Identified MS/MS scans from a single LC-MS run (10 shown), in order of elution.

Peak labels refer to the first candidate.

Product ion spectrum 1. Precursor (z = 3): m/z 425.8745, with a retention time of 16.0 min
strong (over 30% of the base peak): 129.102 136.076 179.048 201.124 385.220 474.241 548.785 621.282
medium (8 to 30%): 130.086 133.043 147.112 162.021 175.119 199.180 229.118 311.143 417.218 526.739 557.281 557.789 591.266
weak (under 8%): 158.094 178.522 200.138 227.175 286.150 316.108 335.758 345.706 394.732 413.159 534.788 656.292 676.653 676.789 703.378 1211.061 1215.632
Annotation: 179.048 -> y(1), 316.108 -> y(2), 413.159 -> y(3), 656.292 -> y(5), 385.220 -> b(3), 548.785 -> b(9)++, 133.043 -> Imm-C(cam), 136.076 -> Imm-Y
Putative peptide: RIDYASRPHC[+57.0215] via the M+1 peak, 99%
Molecular formula: C53H83N19O16S
Backbone bonds with an ion: 5 of 9

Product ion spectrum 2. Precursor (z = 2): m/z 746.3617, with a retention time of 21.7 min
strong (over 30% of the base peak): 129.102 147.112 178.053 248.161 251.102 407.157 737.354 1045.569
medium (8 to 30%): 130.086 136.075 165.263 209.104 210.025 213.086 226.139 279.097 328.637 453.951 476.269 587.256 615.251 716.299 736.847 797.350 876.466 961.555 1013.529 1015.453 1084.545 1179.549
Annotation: 147.112 -> y(1), 248.161 -> y(2), 476.269 -> y(4), 876.466 -> y(8), 1013.529 -> y(9), 1084.545 -> y(10), 279.097 -> b(2), 407.157 -> b(3), 615.251 -> b(5), 716.299 -> b(6), 1015.453 -> b(9), 129.102 -> y(1)-H2O, 130.086 -> y(1)-NH3, 797.350 -> b(7)-H2O, 251.102 -> a(2), 587.256 -> a(5), 736.847 -> p-H2O++, 737.354 -> p-NH3++, 209.104 -> int(AH), 136.075 -> Imm-Y
Putative peptide: DYQAHTVAEVETK via the M+1 peak, 99%
Molecular formula: C64H99N17O24
Backbone bonds with an ion: 8 of 12

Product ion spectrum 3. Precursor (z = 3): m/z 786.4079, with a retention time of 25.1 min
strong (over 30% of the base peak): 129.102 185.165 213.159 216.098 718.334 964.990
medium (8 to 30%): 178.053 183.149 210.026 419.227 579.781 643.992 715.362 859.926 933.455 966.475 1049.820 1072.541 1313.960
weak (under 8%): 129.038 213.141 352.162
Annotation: 419.227 -> y(4), 718.334 -> y(7), 933.455 -> y(9), 859.926 -> y(17)++, 964.990 -> y(19)++, 1072.541 -> y(21)++, 213.159 -> b(2), 129.102 -> y(1)-H2O, 715.362 -> y(14)-NH3++, 185.165 -> a(2), 216.098 -> int(SQ)
Putative peptide: LVSQPISNAANNTISKPSDNASK via the M+1 peak, 90%
Molecular formula: C98H166N30O37
Backbone bonds with an ion: 6 of 22

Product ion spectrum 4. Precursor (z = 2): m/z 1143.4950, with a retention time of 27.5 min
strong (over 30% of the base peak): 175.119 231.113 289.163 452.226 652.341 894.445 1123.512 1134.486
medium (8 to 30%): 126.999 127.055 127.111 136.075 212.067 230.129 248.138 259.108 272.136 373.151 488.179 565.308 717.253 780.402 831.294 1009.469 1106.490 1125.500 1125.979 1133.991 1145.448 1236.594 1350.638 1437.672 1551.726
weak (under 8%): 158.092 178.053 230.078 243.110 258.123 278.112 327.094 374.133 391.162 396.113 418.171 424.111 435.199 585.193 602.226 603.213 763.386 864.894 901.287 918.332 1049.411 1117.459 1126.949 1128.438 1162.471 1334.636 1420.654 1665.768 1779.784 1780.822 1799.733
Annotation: 175.119 -> y(1), 289.163 -> y(2), 452.226 -> y(3), 565.308 -> y(4), 652.341 -> y(5), 780.402 -> y(6), 894.445 -> y(7), 1009.469 -> y(8), 1123.512 -> y(9), 1236.594 -> y(10), 1350.638 -> y(11), 1437.672 -> y(12), 1551.726 -> y(13), 1665.768 -> y(14), 1779.784 -> y(15), 391.162 -> b(3), 1162.471 -> b(10), 158.092 -> y(1)-NH3, 272.136 -> y(2)-NH3, 435.199 -> y(3)-NH3, 1106.490 -> y(9)-NH3, 1420.654 -> y(12)-NH3, 258.123 -> b(2)-H2O, 259.108 -> b(2)-NH3, 373.151 -> b(3)-H2O, 374.133 -> b(3)-NH3, 488.179 -> b(4)-H2O, 602.226 -> b(5)-H2O, 603.213 -> b(5)-NH3, 717.253 -> b(6)-NH3, 831.294 -> b(7)-NH3, 918.332 -> b(8)-NH3, 1145.448 -> b(10)-NH3, 248.138 -> a(2), 1133.991 -> p-H2O++, 1134.486 -> p-NH3++, 230.078 -> int(DN), 243.110 -> int(NQ), 278.112 -> int(YN), 136.075 -> Imm-Y
Putative peptide: QFDDNNNSNINDNQSIYNR via the M+1 peak, 99%
Molecular formula: C92H137N31O38
Backbone bonds with an ion: 16 of 18

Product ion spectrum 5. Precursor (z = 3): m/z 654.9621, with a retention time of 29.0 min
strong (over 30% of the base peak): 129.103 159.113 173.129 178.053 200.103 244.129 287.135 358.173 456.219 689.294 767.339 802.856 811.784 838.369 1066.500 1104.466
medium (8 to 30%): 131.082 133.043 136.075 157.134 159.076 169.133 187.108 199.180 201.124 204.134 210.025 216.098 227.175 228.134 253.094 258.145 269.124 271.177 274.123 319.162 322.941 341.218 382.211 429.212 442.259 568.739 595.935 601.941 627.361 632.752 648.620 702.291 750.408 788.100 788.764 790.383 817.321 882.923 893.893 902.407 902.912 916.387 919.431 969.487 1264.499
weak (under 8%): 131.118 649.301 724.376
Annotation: 204.134 -> y(2), 319.162 -> y(3), 456.219 -> y(4), 702.291 -> y(6), 817.321 -> y(7), 916.387 -> y(8), 1104.466 -> y(10), 1264.499 -> y(11), 632.752 -> y(11)++, 689.294 -> y(12)++, 767.339 -> y(14)++, 802.856 -> y(15)++, 838.369 -> y(16)++, 902.407 -> y(17)++, 601.941 -> y(17)+++, 159.076 -> b(2), 287.135 -> b(3), 358.173 -> b(4), 429.212 -> b(5), 129.103 -> y(1)-H2O, 187.108 -> y(2)-NH3, 893.893 -> y(17)-NH3++, 269.124 -> b(3)-H2O, 131.082 -> a(2), 648.620 -> p-H2O+++, 173.129 -> int(TV-CO), 200.103 -> int(QA), 201.124 -> int(TV), 216.098 -> int(SQ), 228.134 -> int(AGV), 253.094 -> int(DH), 274.123 -> int(LC[+57.0215]), 341.218 -> int(AGVL), 133.043 -> Imm-C(cam), 902.912 -> y(17)++ 13C
Putative peptide: ASQAAGVLC[+57.0215]STVDMDHDGK via the M+1 peak, 99%
Molecular formula: C78H128N24O31S2
Backbone bonds with an ion: 13 of 18

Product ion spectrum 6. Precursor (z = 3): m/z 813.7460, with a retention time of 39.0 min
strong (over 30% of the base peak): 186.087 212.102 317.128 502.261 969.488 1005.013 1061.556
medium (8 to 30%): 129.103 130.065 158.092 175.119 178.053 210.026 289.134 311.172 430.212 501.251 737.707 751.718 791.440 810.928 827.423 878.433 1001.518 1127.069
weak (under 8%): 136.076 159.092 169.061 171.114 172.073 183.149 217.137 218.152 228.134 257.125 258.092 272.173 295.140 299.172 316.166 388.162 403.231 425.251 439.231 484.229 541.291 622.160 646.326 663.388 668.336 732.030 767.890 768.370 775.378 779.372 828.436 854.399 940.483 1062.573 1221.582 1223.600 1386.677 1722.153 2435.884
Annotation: 175.119 -> y(1), 502.261 -> y(4), 827.423 -> y(7), 1223.600 -> y(11), 969.488 -> y(17)++, 1005.013 -> y(18)++, 1061.556 -> y(19)++, 1127.069 -> y(20)++, 751.718 -> y(20)+++, 186.087 -> b(2), 317.128 -> b(3), 430.212 -> b(4), 501.251 -> b(5), 169.061 -> b(2)-NH3, 158.092 -> a(2), 289.134 -> a(3), 212.102 -> int(PN), 228.134 -> int(VQ), 311.172 -> int(PNV), 316.166 -> int(AML), 439.231 -> int(PNVQ), 136.076 -> Imm-Y
Putative peptide: NAMLAPNVQLYSATHPIDPTER via the M+1 peak, 90%
Molecular formula: C106H168N30O34S
Backbone bonds with an ion: 8 of 21

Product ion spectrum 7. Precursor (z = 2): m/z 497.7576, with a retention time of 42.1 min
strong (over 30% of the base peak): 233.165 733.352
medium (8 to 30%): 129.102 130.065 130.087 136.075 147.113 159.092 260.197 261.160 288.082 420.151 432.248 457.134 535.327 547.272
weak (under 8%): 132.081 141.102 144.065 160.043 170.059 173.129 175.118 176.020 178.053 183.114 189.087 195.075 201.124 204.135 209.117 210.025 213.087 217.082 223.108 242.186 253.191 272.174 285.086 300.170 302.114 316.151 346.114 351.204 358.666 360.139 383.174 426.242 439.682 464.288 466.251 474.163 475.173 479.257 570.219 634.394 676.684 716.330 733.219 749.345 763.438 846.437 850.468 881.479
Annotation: 147.113 -> y(1), 260.197 -> y(2), 432.248 -> y(4), 547.272 -> y(5), 733.352 -> y(6), 846.437 -> y(7), 261.160 -> b(2), 129.102 -> y(1)-H2O, 130.087 -> y(1)-NH3, 242.186 -> y(2)-H2O, 716.330 -> y(6)-NH3, 358.666 -> y(6)-NH3++, 233.165 -> a(2), 272.174 -> int(LW-CO), 288.082 -> int(DGD), 300.170 -> int(LW), 302.114 -> int(WD), 474.163 -> int(WDGD), 159.092 -> Imm-W
Putative peptide: FLWDGDLK via the M+1 peak, 99%
Molecular formula: C48H68N10O13
Backbone bonds with an ion: 6 of 7

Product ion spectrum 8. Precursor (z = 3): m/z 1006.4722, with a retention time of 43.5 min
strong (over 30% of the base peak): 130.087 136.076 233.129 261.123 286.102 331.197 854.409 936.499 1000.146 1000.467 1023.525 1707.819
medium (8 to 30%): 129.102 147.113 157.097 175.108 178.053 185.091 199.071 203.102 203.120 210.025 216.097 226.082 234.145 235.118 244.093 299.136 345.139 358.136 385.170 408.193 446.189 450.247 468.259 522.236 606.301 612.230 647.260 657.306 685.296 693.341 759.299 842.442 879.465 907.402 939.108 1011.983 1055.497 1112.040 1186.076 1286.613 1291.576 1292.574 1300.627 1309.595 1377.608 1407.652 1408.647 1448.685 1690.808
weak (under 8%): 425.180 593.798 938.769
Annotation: 147.113 -> y(1), 234.145 -> y(2), 331.197 -> y(3), 468.259 -> y(4), 879.465 -> y(8), 936.499 -> y(9), 1023.525 -> y(10), 593.798 -> y(11)++, 1300.627 -> y(12), 1707.819 -> y(15), 854.409 -> y(15)++, 1011.983 -> y(18)++, 1055.497 -> y(19)++, 1112.040 -> y(20)++, 1407.652 -> y(25)++, 938.769 -> y(25)+++, 203.102 -> b(2), 446.189 -> b(4), 647.260 -> b(6), 907.402 -> b(8), 1309.595 -> b(12), 129.102 -> y(1)-H2O, 130.087 -> y(1)-NH3, 157.097 -> y(3)-H2O++, 450.247 -> y(4)-H2O, 1690.808 -> y(15)-NH3, 185.091 -> b(2)-H2O, 299.136 -> b(3)-H2O, 1291.576 -> b(12)-H2O, 1292.574 -> b(12)-NH3, 175.108 -> a(2), 1000.146 -> p-H2O+++, 1000.467 -> p-NH3+++, 216.097 -> int(TN), 226.082 -> int(NE-H2O), 233.129 -> int(PY-CO), 235.118 -> int(HP), 244.093 -> int(NE), 261.123 -> int(PY), 345.139 -> int(TNE), 358.136 -> int(NEN), 408.193 -> int(PYF), 425.180 -> int(YFN), 522.236 -> int(PYFN), 685.296 -> int(PYFNY), 136.076 -> Imm-Y, 939.108 -> y(25)+++ 13C
Putative peptide: TTNENSFLSESVPYFNYSGPSNIHPSK via the M+1 peak, 99%
Molecular formula: C134H194N34O46
Backbone bonds with an ion: 16 of 26

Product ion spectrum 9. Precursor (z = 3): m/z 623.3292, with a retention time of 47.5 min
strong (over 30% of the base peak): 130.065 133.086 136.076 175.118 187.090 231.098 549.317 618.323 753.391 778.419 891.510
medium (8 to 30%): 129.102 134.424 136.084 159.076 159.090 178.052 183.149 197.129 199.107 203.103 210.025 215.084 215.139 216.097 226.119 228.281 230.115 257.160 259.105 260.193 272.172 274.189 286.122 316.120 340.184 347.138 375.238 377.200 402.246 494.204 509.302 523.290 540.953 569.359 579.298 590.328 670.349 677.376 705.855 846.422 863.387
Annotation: 175.118 -> y(1), 274.189 -> y(2), 402.246 -> y(3), 549.317 -> y(4), 677.376 -> y(5), 778.419 -> y(6), 891.510 -> y(7), 231.098 -> b(2), 863.387 -> b(8), 257.160 -> y(2)-NH3, 753.391 -> y(13)-H2O++, 203.103 -> a(2), 259.105 -> int(SNG)
Putative peptide: TELFNSNGLITQFQVR via the M+1 peak, 99%
Molecular formula: C83H131N23O26
Backbone bonds with an ion: 9 of 15

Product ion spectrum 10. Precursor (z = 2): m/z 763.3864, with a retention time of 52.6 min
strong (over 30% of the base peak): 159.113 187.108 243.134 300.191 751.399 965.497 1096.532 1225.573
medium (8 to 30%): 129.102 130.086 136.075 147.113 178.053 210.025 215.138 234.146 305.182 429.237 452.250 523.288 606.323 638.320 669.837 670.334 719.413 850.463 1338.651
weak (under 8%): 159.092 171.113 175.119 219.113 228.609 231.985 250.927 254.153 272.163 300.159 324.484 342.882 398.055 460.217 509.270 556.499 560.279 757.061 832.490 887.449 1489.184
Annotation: 147.113 -> y(1), 234.146 -> y(2), 305.182 -> y(3), 452.250 -> y(4), 523.288 -> y(5), 638.320 -> y(6), 751.399 -> y(7), 850.463 -> y(8), 965.497 -> y(9), 1096.532 -> y(10), 1225.573 -> y(11), 1338.651 -> y(12), 669.837 -> y(12)++, 187.108 -> b(2), 300.191 -> b(3), 429.237 -> b(4), 560.279 -> b(5), 887.449 -> b(8), 129.102 -> y(1)-H2O, 130.086 -> y(1)-NH3, 159.113 -> a(2), 215.138 -> int(LE-CO), 219.113 -> int(AF), 243.134 -> int(LE), 670.334 -> y(12)++ 13C
Putative peptide: SVLEMDVLDAFASK via the M+1 peak, 99%
Molecular formula: C67H109N15O23S
Backbone bonds with an ion: 12 of 13

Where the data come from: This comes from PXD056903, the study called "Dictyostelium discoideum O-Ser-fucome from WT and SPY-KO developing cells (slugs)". The sample analysed here came from Dictyostelium discoideum. Sample details: strain: AX3; genotype: wild type; treatment: immunoprecipitation with anti-O-Ser-fucose antibody; extract: anti-FOS immunoprecipitate. Enzyme used for proteolysis: trypsin. Instrument: Q Exactive Plus; fragmentation: HCD.